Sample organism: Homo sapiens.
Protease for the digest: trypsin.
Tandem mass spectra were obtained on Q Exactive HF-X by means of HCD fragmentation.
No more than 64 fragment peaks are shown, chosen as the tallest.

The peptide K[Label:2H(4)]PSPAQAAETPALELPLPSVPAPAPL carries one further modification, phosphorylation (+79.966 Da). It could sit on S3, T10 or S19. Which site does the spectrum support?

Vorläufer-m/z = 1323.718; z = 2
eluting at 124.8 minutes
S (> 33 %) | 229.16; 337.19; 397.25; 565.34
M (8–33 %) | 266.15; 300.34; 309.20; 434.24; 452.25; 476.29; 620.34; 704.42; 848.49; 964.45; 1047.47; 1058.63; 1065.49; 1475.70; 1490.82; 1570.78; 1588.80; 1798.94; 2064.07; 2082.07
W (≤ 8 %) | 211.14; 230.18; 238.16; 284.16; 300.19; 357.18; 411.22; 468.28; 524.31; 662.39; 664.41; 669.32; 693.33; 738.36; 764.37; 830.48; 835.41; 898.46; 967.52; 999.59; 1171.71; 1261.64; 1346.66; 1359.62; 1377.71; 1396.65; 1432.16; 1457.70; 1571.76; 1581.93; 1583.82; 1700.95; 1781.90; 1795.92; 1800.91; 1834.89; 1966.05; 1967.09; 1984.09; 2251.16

Ion evidence (b6 at 693.33, b8 at 835.41 and b9 at 964.45) fits S3, not T10. The observation of y9 at 848.49, y11 at 1058.63 and b15 at 1588.80 is consistent with S3 and inconsistent with S19. The modification sits at S3, so the peptide is K[Label:2H(4)]PS[Phospho]PAQAAETPALELPLPSVPAPAPL.

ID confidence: 0.99
Peak annotations: y6 = 565.34; y2 = 229.16; y4 = 397.25; PAPA internal = 337.19; y9 = 848.49; b15 = 1588.80; PAP internal = 266.15; y11 = 1058.63; b17 = 1798.94; b20-H2O = 2064.07; b10 = 1065.49; b15-H3PO4 = 1490.82; b10-H2O = 1047.47; b14 = 1475.70; b9 = 964.45; PSVPA internal = 452.25; b15-H2O = 1570.78; b20 = 2082.07; y7 = 664.41; b6 = 693.33; b17-H3PO4 = 1700.95; y9-H2O = 830.48; b14^2+ = 738.36; b20-H3PO4 = 1984.09; b8 = 835.41; b13 = 1346.66; y12 = 1171.71; y2-H2O = 211.14; PSV internal = 284.16; b15-NH3 = 1571.76; y3 = 300.19; PALE internal = 411.22; b2 = 230.18; b14-H2O = 1457.70; b7 = 764.37; y16 = 1581.93; y5 = 468.28; b10-H3PO4 = 967.52; PALEL internal = 524.31; b17-NH3 = 1781.90